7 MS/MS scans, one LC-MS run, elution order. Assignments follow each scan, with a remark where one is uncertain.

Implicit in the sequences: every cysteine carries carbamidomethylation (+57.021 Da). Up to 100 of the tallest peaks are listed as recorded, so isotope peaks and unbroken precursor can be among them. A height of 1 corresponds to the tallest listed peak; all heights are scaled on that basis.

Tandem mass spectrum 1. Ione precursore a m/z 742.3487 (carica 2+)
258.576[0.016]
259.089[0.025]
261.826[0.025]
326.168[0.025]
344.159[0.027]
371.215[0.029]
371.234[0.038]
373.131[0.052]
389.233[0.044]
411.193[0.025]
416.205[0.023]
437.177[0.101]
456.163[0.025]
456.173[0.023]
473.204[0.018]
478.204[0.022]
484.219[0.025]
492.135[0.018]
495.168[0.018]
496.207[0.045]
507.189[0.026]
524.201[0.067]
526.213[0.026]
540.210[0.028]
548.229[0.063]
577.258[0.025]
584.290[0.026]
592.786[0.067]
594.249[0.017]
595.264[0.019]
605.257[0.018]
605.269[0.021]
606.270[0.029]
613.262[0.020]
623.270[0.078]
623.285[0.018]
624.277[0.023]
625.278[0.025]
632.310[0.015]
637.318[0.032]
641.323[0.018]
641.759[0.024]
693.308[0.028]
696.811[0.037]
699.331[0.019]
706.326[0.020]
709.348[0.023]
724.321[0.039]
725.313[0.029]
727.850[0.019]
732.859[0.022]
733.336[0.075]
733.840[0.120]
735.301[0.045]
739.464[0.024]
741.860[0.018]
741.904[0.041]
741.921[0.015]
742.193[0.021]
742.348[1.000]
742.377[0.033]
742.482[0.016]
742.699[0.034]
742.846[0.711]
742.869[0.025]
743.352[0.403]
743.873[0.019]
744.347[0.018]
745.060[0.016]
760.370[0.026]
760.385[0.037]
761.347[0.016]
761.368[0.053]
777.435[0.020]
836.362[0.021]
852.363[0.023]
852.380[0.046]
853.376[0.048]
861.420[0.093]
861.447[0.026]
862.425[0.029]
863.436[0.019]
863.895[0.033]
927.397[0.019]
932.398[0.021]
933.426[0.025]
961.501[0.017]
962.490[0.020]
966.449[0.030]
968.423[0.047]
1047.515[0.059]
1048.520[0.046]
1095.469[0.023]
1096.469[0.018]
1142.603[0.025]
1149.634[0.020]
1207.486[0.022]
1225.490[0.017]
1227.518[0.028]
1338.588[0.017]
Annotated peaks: no ion series assigned
Best match: none found
Neutral mass: 1482.683 Da

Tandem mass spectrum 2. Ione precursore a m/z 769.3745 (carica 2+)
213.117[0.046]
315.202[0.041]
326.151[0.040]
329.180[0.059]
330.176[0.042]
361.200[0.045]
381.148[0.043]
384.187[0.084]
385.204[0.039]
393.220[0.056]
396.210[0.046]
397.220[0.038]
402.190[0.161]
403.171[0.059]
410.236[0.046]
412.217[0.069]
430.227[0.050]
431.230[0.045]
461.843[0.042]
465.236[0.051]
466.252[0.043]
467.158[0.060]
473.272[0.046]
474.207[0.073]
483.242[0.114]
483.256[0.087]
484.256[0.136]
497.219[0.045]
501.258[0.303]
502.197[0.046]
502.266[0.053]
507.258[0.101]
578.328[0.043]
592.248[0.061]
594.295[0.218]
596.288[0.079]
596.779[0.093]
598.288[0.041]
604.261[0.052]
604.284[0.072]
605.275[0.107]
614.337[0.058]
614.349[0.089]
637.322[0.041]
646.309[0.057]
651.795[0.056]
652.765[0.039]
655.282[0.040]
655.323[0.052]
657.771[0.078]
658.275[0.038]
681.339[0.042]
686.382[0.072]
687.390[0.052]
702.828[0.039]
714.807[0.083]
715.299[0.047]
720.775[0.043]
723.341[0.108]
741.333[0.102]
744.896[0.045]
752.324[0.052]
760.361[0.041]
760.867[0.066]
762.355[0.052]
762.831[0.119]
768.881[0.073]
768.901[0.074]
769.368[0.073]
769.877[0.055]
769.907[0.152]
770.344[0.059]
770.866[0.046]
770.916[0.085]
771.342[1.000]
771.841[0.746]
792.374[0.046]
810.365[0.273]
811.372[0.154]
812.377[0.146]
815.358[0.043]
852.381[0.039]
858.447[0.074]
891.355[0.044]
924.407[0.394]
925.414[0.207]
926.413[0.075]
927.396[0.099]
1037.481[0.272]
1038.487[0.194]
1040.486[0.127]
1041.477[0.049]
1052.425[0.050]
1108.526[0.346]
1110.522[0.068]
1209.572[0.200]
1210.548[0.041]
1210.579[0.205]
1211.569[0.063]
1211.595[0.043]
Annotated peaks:
| m/z | ion |
|---|---|
| 393.22 | y3 |
| 507.26 | y4 |
| 594.30 | y5 |
| 723.34 | y6 |
| 810.37 | y7 |
| 924.41 | y8 |
| 1037.48 | y9 |
| 1108.53 | y10 |
| 1209.57 | y11 |
| 329.18 | b4 |
| 430.23 | b5 |
| 501.26 | b6 |
| 614.35 | b7 |
| 792.37 | y7-H2O |
| 596.29 | y11-H2O++ |
| 596.78 | y11-NH3++ |
| 646.31 | y12-NH3++ |
| 681.34 | y13-H2O++ |
| 412.22 | b5-H2O |
| 483.26 | b6-H2O |
| 760.36 | prec-H2O++ |
| 760.87 | prec-NH3++ |
| 502.27 | b6 isotope |
| 811.37 | y7 isotope |
| 812.38 | y7 2nd isotope |
| 925.41 | y8 isotope |
| 926.41 | y8 2nd isotope |
| 1038.49 | y9 isotope |
| 1210.58 | y11 isotope |
Best match: SAAVTALNSESNFAR
Estimated probability: 99%
Calculated mass: 1536.7532 Da; Bond coverage: 9 of 14; Neutral mass: 1536.734 Da; Specificity: one end was not made by the enzyme

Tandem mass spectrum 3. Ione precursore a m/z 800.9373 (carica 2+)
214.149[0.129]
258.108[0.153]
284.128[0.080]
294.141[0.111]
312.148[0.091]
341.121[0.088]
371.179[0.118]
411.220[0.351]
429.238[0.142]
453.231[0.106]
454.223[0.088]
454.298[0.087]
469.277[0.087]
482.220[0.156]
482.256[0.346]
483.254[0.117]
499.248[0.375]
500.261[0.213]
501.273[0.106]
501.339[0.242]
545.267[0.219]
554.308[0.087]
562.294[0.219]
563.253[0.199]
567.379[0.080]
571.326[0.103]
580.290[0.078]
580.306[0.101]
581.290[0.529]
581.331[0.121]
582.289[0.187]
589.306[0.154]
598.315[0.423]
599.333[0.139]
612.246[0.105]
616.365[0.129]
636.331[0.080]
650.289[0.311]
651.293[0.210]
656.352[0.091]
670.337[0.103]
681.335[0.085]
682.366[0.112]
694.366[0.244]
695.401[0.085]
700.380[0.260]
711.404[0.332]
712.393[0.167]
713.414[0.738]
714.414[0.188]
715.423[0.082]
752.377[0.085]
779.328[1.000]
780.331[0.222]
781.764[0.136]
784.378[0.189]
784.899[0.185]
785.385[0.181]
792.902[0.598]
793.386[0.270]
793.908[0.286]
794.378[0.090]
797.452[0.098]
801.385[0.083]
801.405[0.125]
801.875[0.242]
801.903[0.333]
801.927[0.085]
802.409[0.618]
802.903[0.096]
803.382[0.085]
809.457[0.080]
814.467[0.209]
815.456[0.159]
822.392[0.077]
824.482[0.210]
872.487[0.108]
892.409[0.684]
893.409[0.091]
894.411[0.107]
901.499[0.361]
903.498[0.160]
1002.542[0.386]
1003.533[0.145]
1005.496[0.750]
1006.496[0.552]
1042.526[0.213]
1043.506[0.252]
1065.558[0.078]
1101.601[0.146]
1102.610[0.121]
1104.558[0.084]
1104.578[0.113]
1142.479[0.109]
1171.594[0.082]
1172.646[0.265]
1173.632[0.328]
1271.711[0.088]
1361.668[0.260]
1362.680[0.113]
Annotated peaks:
| m/z | ion |
|---|---|
| 501.34 | y5 |
| 616.37 | y6 |
| 713.41 | y7 |
| 814.47 | y8 |
| 901.50 | y9 |
| 1002.54 | y10 |
| 1101.60 | y11 |
| 1172.65 | y12 |
| 1271.71 | y13 |
| 429.24 | b4 |
| 500.26 | b5 |
| 599.33 | b6 |
| 700.38 | b7 |
| 1171.59 | b12 |
| 797.45 | y8-NH3 |
| 312.15 | b3-H2O |
| 411.22 | b4-H2O |
| 482.26 | b5-H2O |
| 581.33 | b6-H2O |
| 682.37 | b7-H2O |
| 714.41 | y7 isotope |
| 715.42 | y7 2nd isotope |
| 1102.61 | y11 isotope |
Best match: EVTVAVTSTPN[Deamidated]AILGK
Estimated probability: 99%
Calculated mass: 1599.8720 Da; Bond coverage: 10 of 15; Neutral mass: 1599.860 Da

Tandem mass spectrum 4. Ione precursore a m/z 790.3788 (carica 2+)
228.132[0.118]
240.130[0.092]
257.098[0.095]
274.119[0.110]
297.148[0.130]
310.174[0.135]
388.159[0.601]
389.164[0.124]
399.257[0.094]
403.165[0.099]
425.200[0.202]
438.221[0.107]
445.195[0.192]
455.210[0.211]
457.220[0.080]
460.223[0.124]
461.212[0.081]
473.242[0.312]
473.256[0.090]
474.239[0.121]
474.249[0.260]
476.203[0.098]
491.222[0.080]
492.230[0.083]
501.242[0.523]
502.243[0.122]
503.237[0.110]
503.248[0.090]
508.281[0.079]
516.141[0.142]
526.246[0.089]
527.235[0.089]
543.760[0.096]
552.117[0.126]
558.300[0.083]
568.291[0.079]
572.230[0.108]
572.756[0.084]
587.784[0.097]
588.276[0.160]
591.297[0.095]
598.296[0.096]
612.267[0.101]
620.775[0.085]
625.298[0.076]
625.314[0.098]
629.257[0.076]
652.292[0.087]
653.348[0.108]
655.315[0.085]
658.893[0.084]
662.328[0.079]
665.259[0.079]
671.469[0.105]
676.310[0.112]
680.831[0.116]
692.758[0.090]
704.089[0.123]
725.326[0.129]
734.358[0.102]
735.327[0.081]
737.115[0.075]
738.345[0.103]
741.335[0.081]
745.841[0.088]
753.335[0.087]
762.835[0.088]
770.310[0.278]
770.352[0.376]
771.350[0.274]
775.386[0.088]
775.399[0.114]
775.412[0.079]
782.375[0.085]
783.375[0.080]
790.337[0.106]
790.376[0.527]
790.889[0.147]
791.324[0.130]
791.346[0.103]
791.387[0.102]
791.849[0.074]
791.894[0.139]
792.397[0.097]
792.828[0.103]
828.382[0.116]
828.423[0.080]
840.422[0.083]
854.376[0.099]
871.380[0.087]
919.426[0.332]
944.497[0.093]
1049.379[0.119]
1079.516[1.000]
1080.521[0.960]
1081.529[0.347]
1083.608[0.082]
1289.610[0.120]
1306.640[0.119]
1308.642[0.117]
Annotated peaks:
| m/z | ion |
|---|---|
| 310.17 | y2 |
| 425.20 | y3 |
| 526.25 | y4 |
| 625.31 | y5 |
| 1079.52 | y9 |
| 1306.64 | y11 |
| 274.12 | b2 |
| 388.16 | b3 |
| 501.24 | b4 |
| 598.30 | b5 |
| 840.42 | b7 |
| 1289.61 | y11-NH3 |
| 725.33 | y12-NH3++ |
| 790.38 | prec++ |
| 455.21 | int(PLED) |
| 389.16 | b3 isotope |
| 502.24 | b4 isotope |
| 1080.52 | y9 isotope |
| 1081.53 | y9 2nd isotope |
Best match: LCNIPLEDVTN[Deamidated]YK
Estimated probability: 99%
Calculated mass: 1578.7600 Da; Bond coverage: 9 of 12; Neutral mass: 1578.743 Da

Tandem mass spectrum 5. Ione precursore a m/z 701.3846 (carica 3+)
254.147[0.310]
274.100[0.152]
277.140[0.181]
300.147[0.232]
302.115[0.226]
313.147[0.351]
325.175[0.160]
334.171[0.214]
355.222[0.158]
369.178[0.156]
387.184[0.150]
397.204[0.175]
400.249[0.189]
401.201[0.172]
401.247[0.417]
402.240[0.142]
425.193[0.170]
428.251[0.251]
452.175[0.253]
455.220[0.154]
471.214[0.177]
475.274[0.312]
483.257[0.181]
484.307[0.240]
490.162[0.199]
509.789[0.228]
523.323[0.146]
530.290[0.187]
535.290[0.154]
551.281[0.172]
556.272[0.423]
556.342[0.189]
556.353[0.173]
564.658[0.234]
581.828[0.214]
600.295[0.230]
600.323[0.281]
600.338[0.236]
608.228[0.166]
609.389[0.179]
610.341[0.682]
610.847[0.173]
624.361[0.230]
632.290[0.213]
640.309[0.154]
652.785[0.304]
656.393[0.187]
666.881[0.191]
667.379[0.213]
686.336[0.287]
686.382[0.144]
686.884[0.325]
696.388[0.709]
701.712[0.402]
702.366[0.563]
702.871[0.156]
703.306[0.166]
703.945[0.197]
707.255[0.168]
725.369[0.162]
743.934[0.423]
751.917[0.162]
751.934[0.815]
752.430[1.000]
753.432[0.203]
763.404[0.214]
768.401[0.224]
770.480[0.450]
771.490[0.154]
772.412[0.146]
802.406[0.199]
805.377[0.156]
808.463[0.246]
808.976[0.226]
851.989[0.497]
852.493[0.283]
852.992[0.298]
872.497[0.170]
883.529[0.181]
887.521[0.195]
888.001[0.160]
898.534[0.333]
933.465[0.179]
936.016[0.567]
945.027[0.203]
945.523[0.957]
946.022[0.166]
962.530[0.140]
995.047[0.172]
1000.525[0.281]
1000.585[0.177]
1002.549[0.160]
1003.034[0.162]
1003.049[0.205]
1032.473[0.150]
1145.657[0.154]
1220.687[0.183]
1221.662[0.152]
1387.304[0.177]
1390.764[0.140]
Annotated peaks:
| m/z | ion |
|---|---|
| 400.25 | y4 |
| 556.35 | y5 |
| 770.48 | y7 |
| 898.53 | y8 |
| 581.83 | y10++ |
| 610.34 | y11++ |
| 666.88 | y12++ |
| 751.93 | y14++ |
| 851.99 | y16++ |
| 945.03 | y18++ |
| 600.30 | b6 |
| 686.38 | y13-H2O++ |
| 686.88 | y13-NH3++ |
| 936.02 | y18-H2O++ |
| 254.15 | int(PGV) |
| 274.10 | int(N[Deamidated]AS) |
| 334.17 | int(LGY) |
| 387.18 | int(N[Deamidated]ASL) |
| 610.85 | y11++ isotope |
| 667.38 | y12++ isotope |
| 752.43 | y14++ isotope |
| 771.49 | y7 isotope |
| 852.49 | y16++ isotope |
| 852.99 | y16++ 2nd isotope |
Best match: VNN[Deamidated]ASLIGLGYTQTLRPGVK
Estimated probability: 25%
Other candidates: VN[Deamidated]NASLIGLGYTQTLRPGVK (prob. 10%)
Neutral mass: 2101.132 Da

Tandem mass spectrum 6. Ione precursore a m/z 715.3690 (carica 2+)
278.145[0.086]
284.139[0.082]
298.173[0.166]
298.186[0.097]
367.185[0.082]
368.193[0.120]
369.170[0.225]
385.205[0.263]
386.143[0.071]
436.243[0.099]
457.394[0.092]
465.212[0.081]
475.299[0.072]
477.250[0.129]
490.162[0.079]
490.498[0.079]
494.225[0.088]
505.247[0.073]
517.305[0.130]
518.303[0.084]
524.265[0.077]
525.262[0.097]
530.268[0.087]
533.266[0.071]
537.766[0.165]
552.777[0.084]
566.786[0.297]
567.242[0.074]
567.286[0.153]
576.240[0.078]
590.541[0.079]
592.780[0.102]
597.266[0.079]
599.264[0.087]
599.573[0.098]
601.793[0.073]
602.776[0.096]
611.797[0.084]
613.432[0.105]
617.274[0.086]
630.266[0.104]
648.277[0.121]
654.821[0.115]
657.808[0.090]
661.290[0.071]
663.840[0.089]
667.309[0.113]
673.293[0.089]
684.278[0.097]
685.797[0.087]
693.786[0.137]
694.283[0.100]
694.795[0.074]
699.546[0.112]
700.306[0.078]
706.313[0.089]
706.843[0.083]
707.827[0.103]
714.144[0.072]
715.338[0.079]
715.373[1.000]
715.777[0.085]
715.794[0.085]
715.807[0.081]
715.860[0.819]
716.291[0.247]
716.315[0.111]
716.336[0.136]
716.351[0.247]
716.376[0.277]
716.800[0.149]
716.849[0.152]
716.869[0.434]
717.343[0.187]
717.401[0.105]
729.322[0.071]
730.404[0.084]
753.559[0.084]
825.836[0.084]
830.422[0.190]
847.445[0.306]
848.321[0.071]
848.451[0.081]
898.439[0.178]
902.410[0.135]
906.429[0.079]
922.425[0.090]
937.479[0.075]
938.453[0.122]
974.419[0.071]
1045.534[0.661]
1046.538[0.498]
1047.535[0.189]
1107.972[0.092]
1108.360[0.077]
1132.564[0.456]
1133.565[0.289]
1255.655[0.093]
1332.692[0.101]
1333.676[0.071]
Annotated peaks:
| m/z | ion |
|---|---|
| 517.31 | y5 |
| 847.45 | y8 |
| 1045.53 | y10 |
| 1132.56 | y11 |
| 566.79 | y11++ |
| 1332.69 | y13 |
| 298.17 | b3 |
| 385.21 | b4 |
| 830.42 | y8-NH3 |
| 715.37 | prec++ |
| 518.30 | y5 isotope |
| 567.29 | y11++ isotope |
| 848.45 | y8 isotope |
| 1046.54 | y10 isotope |
| 1047.54 | y10 2nd isotope |
| 1133.57 | y11 isotope |
Best match: PSLSPTMQAGTIAR
Estimated probability: 70%
Neutral mass: 1428.723 Da

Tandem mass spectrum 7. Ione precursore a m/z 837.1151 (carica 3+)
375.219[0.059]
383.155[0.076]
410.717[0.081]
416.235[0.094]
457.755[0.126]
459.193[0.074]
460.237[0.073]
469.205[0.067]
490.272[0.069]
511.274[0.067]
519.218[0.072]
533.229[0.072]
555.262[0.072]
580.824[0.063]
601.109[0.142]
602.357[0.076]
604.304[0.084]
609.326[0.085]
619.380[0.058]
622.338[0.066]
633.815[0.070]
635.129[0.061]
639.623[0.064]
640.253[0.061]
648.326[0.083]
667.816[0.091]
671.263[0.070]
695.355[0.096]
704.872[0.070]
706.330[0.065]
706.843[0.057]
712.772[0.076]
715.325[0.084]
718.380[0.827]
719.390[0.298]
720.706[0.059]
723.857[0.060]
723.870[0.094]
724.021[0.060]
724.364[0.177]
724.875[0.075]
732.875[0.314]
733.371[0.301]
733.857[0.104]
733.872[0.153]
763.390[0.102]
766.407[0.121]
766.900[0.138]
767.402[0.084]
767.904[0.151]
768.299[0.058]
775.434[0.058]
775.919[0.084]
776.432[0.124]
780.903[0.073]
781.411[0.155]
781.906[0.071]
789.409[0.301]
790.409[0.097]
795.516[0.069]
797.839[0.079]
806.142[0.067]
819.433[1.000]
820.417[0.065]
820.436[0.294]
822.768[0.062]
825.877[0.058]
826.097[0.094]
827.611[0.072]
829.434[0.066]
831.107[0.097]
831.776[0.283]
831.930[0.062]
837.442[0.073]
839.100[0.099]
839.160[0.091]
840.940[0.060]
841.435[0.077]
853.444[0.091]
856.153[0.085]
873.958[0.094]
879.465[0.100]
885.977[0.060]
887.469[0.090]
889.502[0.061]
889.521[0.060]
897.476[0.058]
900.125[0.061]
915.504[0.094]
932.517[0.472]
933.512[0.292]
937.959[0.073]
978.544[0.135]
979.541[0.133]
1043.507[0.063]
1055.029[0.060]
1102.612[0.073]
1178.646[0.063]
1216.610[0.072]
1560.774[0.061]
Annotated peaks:
| m/z | ion |
|---|---|
| 819.43 | y7 |
| 932.52 | y8 |
| 1102.61 | y10 |
| 766.41 | y14++ |
| 718.38 | b7 |
| 416.24 | b8++ |
| 978.54 | b9 |
| 1178.65 | b11 |
| 732.88 | b14++ |
| 789.41 | b15++ |
| 604.30 | y5-NH3 |
| 915.50 | y8-NH3 |
| 457.76 | y8-H2O++ |
| 580.82 | b11-H2O++ |
| 695.36 | b13-H2O++ |
| 723.87 | b14-H2O++ |
| 724.36 | b14-NH3++ |
| 1560.77 | b15-NH3 |
| 780.90 | b15-NH3++ |
| 887.47 | b17-H2O++ |
| 831.11 | prec-H2O+++ |
| 733.37 | b14++ isotope |
| 733.87 | b14++ 2nd isotope |
| 820.44 | y7 isotope |
| 979.54 | b9 isotope |
Best match: GIALHPELFSIDNGLLTPTMKAK[Carbamyl]
Estimated probability: 25%
Other candidates: GIALHPELFSIDNGLLTPTMK[Carbamyl]AK (prob. 10%)
Neutral mass: 2508.323 Da

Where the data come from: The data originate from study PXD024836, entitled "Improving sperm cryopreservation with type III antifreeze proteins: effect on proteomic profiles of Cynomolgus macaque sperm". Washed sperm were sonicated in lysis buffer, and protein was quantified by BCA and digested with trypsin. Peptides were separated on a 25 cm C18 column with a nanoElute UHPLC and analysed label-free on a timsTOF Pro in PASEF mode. Conditions of this sample: organism: Macaca fascicularis; material: sperm. Protein digestion was performed with trypsin. The spectra were recorded on timsTOF Pro.